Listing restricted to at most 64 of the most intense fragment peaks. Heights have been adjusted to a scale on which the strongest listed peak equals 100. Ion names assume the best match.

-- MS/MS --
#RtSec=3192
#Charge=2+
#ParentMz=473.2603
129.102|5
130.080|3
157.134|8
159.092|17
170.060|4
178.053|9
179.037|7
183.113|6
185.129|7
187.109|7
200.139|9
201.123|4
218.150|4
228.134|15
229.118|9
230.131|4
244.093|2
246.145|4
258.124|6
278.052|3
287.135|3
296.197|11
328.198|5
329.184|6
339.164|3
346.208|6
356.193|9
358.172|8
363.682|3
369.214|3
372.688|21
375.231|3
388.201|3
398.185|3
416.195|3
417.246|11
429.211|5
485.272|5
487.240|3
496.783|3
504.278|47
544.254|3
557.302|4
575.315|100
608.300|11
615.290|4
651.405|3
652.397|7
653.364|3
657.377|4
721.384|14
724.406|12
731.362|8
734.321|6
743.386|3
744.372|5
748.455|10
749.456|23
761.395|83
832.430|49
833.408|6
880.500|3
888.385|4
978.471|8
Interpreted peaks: 218.150: y2 +AK, 346.208: y3 +Q, 417.246: y4 +A, 504.278: y5 +S, 575.315: y6 +A, 761.395: y7 +W, 832.430: y8 +A, 185.129: b2 +LA, 129.102: y1-H2O, 200.139: y2-H2O, 201.123: y2-NH3, 328.198: y3-H2O, 329.184: y3-NH3, 557.302: y6-H2O, 743.386: y7-H2O, 744.372: y7-NH3, 372.688: y7-NH3(2+), 157.134: a2, 230.131: internal-AW-CO, 258.124: internal-AW, 287.135: internal-SAQ, 358.172: internal-ASAQ, 416.195: internal-AWAS, 159.092: imm W
Best match: LAWASAQAK
Confidence in the match: near certain
Modified residues: none; Theoretical neutral mass: 944.5080 Da; Matched intensity: 63%; Bonds covered: 7 of 8; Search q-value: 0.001; Source protein: Prothrombin (F2, P00734); Protein positions: 235-243; Taxon: Homo sapiens; Precursor neutral mass: 944.506 Da

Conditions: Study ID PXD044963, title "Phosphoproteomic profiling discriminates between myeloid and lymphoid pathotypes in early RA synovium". Origin (species): Homo sapiens. Sample details: material: synovial tissue biopsy; clinical group: rheumatoid arthritis, lymphoid pathotype; treatment: none (treatment-naive); extract: total proteome. For digestion, trypsin was used. The mass spectrometer was Q Exactive.